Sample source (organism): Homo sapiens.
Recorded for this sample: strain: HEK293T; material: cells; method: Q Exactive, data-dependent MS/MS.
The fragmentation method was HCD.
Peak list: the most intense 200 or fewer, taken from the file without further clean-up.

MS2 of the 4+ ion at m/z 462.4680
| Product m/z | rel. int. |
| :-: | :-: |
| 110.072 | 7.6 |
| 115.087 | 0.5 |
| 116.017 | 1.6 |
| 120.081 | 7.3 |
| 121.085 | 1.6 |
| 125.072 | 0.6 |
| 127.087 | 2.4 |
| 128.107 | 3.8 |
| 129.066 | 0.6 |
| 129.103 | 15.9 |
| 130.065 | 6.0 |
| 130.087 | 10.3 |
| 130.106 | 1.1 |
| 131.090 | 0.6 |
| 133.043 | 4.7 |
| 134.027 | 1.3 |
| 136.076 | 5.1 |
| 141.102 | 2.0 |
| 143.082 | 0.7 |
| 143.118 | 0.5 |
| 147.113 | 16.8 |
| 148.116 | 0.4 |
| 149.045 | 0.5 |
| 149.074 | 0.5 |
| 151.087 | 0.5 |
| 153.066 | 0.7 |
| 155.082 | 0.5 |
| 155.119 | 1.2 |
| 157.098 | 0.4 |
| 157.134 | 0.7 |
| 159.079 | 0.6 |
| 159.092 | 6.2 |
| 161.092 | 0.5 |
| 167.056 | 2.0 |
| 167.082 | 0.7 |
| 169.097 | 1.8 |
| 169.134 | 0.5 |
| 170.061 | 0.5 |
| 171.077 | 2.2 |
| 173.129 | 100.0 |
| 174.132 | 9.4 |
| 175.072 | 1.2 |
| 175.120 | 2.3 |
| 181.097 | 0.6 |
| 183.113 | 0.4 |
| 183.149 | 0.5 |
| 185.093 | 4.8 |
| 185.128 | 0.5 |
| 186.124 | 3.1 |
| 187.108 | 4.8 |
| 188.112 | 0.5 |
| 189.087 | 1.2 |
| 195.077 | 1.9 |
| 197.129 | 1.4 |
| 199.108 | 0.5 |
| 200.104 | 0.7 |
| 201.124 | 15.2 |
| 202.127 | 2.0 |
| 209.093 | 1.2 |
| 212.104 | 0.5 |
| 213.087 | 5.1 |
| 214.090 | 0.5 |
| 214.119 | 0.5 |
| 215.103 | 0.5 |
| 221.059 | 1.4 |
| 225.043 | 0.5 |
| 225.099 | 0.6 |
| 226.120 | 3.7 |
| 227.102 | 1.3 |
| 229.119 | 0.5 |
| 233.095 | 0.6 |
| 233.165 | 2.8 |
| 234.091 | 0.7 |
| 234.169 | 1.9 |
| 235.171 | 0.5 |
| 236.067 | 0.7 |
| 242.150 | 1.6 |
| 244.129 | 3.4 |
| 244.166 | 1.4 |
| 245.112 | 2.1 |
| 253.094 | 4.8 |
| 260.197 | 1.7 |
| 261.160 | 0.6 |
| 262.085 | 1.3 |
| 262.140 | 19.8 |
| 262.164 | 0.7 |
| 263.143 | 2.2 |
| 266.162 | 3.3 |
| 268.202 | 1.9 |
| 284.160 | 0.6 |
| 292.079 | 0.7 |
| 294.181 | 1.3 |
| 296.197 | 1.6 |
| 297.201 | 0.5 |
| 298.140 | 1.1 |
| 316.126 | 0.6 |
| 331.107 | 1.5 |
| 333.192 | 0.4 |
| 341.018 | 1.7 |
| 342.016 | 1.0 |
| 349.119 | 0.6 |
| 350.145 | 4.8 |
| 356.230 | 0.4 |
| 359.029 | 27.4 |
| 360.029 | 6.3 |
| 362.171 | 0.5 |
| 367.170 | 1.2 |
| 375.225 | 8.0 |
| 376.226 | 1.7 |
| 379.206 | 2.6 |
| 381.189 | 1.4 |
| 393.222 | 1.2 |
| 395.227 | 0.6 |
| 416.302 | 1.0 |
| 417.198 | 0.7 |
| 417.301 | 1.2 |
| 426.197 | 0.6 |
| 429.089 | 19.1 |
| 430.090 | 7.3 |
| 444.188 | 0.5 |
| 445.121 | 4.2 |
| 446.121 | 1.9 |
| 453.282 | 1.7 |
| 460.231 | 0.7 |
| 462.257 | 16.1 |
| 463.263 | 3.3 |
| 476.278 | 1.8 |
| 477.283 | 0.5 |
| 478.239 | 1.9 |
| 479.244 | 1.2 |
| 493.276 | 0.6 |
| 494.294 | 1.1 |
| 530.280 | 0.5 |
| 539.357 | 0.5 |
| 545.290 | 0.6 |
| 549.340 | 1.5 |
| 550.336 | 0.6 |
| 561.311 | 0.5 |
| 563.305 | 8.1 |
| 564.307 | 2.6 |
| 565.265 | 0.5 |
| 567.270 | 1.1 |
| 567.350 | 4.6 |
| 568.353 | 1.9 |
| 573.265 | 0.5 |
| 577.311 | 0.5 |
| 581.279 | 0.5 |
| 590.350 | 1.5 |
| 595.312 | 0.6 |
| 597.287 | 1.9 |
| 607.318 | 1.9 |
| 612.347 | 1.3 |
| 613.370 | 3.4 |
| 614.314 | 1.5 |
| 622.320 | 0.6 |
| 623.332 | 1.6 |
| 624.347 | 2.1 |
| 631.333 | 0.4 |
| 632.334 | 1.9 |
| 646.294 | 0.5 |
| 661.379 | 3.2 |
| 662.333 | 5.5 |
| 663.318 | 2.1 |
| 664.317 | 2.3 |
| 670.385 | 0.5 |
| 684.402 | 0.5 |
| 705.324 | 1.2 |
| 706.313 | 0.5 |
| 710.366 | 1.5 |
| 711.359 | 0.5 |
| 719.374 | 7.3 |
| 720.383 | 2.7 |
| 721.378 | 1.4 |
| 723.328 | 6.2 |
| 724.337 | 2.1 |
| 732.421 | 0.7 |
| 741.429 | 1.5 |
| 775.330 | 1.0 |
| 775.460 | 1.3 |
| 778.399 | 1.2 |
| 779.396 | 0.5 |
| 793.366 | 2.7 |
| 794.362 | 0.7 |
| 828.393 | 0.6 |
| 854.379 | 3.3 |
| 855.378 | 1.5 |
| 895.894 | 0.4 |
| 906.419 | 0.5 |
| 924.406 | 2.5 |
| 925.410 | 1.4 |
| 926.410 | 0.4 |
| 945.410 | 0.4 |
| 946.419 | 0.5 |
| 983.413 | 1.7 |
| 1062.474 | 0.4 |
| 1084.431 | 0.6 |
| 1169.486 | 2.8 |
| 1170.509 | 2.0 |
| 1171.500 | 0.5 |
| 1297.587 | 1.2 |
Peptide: SLPDHKWEMC(+57.02)TSIDK, 99%
Mass error: +2.1 ppm
Matched intensity: 53%
Bond coverage: 11 of 14
From protein: Tissue alpha-L-fucosidase (FUCA1, P04066)
Position in protein: 287-301
Species: Homo sapiens
Fragment assignments: 173.129 -> a2 | 262.140 -> y2 | 147.113 -> y1 | 129.103 -> y1-H2O | 201.124 -> b2 | 130.087 -> y1-NH3 | 174.132 -> a2 isotope | 563.305 -> y5 | 375.225 -> y3 | 110.072 -> H immonium | 723.328 -> y6 | 159.092 -> W immonium | 213.087 -> internal PD | 185.093 -> internal PD-CO | 253.094 -> internal DH | 350.145 -> internal PDH | 133.043 -> C(cam) immonium | 244.129 -> y2-H2O | 266.162 -> internal HK | 854.379 -> y7 | 1169.486 -> y9 | 793.366 -> b13 2+ | 564.307 -> y5 isotope | 664.317 -> internal PDHKW | 171.077 -> internal TS-H2O | 263.143 -> y2 isotope | 724.337 -> y6 isotope | 245.112 -> y2-NH3 | 202.127 -> b2 isotope | 478.239 -> internal PDHK | 376.226 -> y3 isotope | 983.413 -> y8 | 855.378 -> y7 isotope | 331.107 -> internal C(+57.02)TS-H2O | 381.189 -> internal DHK | 262.085 -> internal C(+57.02)T | 705.324 -> y6-H2O | 189.087 -> internal TS | 1297.587 -> y10 | 479.244 -> internal PDHK isotope | 130.106 -> y1-H2O isotope | 567.270 -> internal DHKW | 775.330 -> y12 2+ | 292.079 -> internal MC(+57.02) | 417.198 -> internal TSID | 234.091 -> internal C(+57.02)T-CO | 545.290 -> y5-H2O | 349.119 -> internal C(+57.02)TS | 225.099 -> internal DH-CO | 131.090 -> y1-NH3 isotope | 229.119 -> internal ID | 706.313 -> y6-NH3 | 161.092 -> internal TS-CO | 214.090 -> internal PD isotope | 362.171 -> y6 2+ | 148.116 -> y1 isotope | 183.113 -> b2-H2O